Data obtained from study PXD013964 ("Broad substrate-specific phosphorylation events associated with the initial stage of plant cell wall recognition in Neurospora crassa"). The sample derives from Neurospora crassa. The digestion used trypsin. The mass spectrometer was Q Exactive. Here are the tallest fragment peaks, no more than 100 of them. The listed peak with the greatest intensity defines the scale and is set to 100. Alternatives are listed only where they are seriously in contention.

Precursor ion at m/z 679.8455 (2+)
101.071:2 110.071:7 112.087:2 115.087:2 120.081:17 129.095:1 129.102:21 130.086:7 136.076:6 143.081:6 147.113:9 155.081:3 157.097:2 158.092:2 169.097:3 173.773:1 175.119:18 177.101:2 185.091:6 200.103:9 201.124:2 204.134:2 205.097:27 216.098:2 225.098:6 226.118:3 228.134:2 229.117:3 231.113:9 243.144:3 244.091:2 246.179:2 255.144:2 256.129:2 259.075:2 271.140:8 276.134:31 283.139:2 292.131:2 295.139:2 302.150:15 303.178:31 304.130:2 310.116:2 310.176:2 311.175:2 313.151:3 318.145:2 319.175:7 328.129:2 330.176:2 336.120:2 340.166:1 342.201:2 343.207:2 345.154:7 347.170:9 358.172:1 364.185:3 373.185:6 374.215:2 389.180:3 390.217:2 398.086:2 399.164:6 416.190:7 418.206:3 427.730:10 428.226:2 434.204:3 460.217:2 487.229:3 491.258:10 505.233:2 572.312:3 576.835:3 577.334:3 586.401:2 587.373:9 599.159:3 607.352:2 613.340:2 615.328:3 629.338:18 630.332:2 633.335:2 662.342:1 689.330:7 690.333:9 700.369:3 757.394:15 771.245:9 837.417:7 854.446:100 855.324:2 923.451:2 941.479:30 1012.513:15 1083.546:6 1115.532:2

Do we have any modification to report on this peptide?
No modifications to list.

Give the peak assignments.
175.119 = y1 +R, 374.215 = y4 +GAA, 572.312 = y6 +PT, 629.338 = y7 +G, 700.369 = y8 +A, 757.394 = y9 +G, 854.446 = y10 +P, 427.730 = y10^2, 941.479 = y11 +S, 1012.513 = y12 +A, 1083.546 = y13 +A, 205.097 = b2 +FG, 276.134 = b3 +A, 347.170 = b4 +A, 418.206 = b5 +A, 505.233 = b6 +S, 158.092 = y1-17, 837.417 = y10-17, 487.229 = b6-18, 177.101 = a2, 319.175 = a4, 115.087 = int(AA-28), 143.081 = int(AA), 155.081 = int(PG), 157.097 = int(SP-28), 185.091 = int(SP), 200.103 = int(GAA), 226.118 = int(PGA), 256.129 = int(ASP), 271.140 = int(GAAA), 283.139 = int(PGAG), 313.151 = int(ASPG), 112.087 = imm. R-17, 120.081 = imm. F

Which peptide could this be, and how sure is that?
FGAAASPGAGPTGAAR (prob. 0.99)